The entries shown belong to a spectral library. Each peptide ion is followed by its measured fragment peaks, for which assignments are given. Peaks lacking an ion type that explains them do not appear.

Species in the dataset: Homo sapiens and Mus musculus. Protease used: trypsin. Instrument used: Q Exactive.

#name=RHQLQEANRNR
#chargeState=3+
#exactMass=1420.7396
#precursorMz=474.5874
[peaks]
101.0710(7) "imm(Q)";
112.0869(11) "imm(R-17)";
157.1078(11) "y1-18";
175.1184(12) "y1";
211.6165(7) "b3^2+";
223.1349(5) "y3^2+";
289.1593(4) "y2";
294.1668(6) "b2";
315.6741(31) "y5^2+";
332.1867(10) "b5^2+";
396.7073(8) "b6^2+";
422.2237(9) "b3";
422.5527(10) "y10^3+";
468.5850(7) "prec-18^3+";
468.9107(100) "prec-17^3+";
535.3097(9) "b4";
542.2766(9) "y4-17";
564.7953(10) "y9^2+";
613.3118(8) "y5-17";
624.3199(9) "b10^2+";
624.8141(15) "y10-17^2+";
633.3254(38) "y10^2+";
742.3583(11) "y6-17";
764.4132(4) "a6";
792.4092(11) "b6"
//
ID confidence: 99%

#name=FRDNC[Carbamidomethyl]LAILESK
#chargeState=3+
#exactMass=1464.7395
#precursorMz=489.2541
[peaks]
120.0788(12) "imm(F)";
129.1000(14) "y1-18";
133.0407(24) "imm(C(cam))";
147.1122(10) "y1";
157.1331(19) "int. LA-28";
185.1276(19) "int. LA";
199.1796(10) "int. IL-28";
216.1330(11) "y2-18";
227.1745(8) "int. IL";
234.1437(71) "y2";
243.1326(13) "int. LE";
267.1255(16) "b4^2+";
298.2111(13) "int. LAI";
345.1752(32) "y3-18";
347.1406(34) "b5^2+";
363.1855(28) "y3";
476.2696(68) "y4";
533.2444(34) "b4";
589.3533(58) "y5";
660.3899(100) "y6";
665.2799(25) "a5";
693.2746(87) "b5";
773.4724(8) "y7";
778.3635(14) "a6";
806.3585(18) "b6";
849.3990(9) "a7";
877.3951(27) "b7"
//
ID confidence: 99%